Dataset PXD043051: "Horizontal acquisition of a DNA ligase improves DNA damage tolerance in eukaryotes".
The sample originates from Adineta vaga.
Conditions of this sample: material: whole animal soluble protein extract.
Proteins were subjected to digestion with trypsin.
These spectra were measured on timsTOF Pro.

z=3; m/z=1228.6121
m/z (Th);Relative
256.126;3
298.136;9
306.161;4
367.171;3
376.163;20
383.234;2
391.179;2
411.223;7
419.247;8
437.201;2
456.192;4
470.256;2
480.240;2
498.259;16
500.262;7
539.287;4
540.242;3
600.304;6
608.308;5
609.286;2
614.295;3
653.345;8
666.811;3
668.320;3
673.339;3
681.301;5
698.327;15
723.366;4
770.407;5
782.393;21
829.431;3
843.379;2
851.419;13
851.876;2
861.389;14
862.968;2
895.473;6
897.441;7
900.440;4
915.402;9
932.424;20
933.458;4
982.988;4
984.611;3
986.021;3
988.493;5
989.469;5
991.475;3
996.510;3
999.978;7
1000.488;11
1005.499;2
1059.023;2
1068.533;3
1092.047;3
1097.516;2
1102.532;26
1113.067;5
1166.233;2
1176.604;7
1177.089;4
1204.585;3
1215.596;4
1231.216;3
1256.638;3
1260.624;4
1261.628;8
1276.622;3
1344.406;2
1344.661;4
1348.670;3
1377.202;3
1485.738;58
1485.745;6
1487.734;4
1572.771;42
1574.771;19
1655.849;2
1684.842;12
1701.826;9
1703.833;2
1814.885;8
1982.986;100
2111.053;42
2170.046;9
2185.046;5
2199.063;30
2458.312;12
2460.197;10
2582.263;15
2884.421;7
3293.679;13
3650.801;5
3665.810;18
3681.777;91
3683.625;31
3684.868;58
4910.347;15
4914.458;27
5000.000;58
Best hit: NNFPPQYAGITEQLQPAELSPQYTTIEYTLTR
Reliability: 0.90
Modified residues: none | Precursor error: -0.3 ppm | Intensity explained: 39% | Cleavages seen: 15 of 31 | Residues whose order the peaks leave open: N1-F3, P4-Q6, G9-I10, T11-E12, Q13-L14, P16-A17, E18-L19, P21-Q22, Y23-T25, Y28-R32
Assignments:
internal PAE	298.136
b3	376.163
internal PAEL	411.223
b4-NH3	456.192
y5	653.345
b6-NH3	681.301
b6	698.327
y6	782.393
b7-H2O	843.379
b7	861.389
y7	895.473
b8-NH3	915.402
b8	932.424
y17-H2O++	982.988
b10	1102.532
y20++	1176.604
y10	1260.624
y12	1485.745
y13	1572.771
b15	1701.826
y15	1814.885
y17	1982.986
y18	2111.053
b20	2199.063
y22	2582.263
b26-H2O	2884.421